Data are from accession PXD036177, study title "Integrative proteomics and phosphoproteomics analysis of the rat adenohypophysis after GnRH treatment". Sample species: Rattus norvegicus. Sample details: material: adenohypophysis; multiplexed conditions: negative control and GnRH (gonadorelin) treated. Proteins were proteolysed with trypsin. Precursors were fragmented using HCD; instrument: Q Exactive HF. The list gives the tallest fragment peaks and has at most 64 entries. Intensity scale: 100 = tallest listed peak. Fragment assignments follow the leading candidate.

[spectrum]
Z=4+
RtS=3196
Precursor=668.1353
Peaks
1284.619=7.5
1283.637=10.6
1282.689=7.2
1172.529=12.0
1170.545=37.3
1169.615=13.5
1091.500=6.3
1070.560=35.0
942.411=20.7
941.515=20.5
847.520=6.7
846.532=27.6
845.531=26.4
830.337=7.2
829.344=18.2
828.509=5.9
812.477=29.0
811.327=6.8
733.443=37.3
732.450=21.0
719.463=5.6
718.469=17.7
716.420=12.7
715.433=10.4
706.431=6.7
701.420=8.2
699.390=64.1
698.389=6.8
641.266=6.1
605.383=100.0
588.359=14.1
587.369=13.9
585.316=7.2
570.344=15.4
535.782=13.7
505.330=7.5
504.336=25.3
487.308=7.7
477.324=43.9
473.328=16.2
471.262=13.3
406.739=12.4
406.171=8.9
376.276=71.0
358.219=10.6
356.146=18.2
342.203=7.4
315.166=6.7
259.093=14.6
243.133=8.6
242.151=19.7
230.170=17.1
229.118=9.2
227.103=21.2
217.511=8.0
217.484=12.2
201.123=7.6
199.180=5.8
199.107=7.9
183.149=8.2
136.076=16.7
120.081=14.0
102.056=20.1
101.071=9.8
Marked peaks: 376.276 [y1] | 504.336 [y2] | 605.383 [y3] | 733.443 [y4] | 846.532 [y5] | 570.344 [b4] | 699.390 [b5] | 812.477 [b6] | 941.515 [b7] | 1070.560 [b8] | 487.308 [y2-NH3] | 587.369 [y3-H2O] | 588.359 [y3-NH3] | 715.433 [y4-H2O] | 716.420 [y4-NH3] | 358.219 [y4-H2O^2+] | 828.509 [y5-H2O] | 201.123 [internal SL] | 229.118 [internal EV] | 242.151 [internal LQ] | 243.133 [internal EL] | 259.093 [internal EE] | 315.166 [internal NSL] | 342.203 [internal EVL] | 101.071 [Imm-Q] | 102.056 [Imm-E] | 230.170 [intact tag]
Possible peptides:
1. (tmt)-PTAAELEEVLQVNSLIQTQK(tmt) (99%)
Molecular formula: C112[13C]8H203N27[15N]2O38; Error: +2.5 ppm; Source protein: Extended synaptotagmin-1 (Esyt1, Q9Z1X1); Species: Rattus norvegicus; Precursor neutral mass: 2668.512 Da; Order taken from the database: P1-A4, V9-L15